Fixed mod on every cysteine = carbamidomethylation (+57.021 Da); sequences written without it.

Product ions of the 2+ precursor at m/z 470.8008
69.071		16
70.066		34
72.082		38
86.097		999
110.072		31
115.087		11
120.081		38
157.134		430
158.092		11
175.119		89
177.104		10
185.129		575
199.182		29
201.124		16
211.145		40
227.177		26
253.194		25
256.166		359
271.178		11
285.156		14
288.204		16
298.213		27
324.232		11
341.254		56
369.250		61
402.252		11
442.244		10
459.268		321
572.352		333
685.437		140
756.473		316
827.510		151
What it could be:
  IAALIGNLR 75%
  IAALIGNIR 25%
Leucine and isoleucine cannot be told apart here.
Fragment annotation (best match):
175.119	y1
288.204	y2
459.268	y4
572.352	y5
685.437	y6
756.473	y7
827.510	y8
185.129	b2
256.166	b3
369.250	b4
158.092	y1-NH3
271.178	y2-NH3
442.244	y4-NH3
157.134	a2
341.254	a4
199.182	int LI-CO
227.177	int LI
285.156	int IGN
298.213	int ALI
86.097	Imm-L/I

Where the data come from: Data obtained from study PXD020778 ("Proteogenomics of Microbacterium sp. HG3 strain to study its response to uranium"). Organism of origin: Microbacterium sp. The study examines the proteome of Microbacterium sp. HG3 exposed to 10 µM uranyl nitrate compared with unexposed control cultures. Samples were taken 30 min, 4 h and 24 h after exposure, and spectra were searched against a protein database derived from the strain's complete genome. Experimental condition: strain: HG3. Digestion protease: trypsin. Analysis was carried out on Q Exactive HF.